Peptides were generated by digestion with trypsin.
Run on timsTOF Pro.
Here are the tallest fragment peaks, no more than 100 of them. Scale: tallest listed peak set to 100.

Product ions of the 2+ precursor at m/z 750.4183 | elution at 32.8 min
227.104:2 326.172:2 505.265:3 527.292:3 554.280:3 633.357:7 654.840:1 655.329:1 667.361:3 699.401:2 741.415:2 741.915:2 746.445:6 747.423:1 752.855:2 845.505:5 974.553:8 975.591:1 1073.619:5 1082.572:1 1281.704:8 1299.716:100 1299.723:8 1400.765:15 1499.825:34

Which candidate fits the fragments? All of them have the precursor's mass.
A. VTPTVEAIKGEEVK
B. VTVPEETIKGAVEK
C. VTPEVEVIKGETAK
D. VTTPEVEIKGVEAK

Candidate C: VTPEVEVIKGETAK.

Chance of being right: 99%
Peak labels:
int. PE 227.104
int. PEV 326.172
y5 505.265
int. PEVEV 554.280
y6 633.357
b6 655.329
parent-H2O 2+ 741.415
parent-H2O 2+ isotope 741.915
y7 746.445
y8 845.505
y9 974.553
y10 1073.619
y12-H2O 1281.704
y12 1299.716
y13 1400.765
parent 1499.825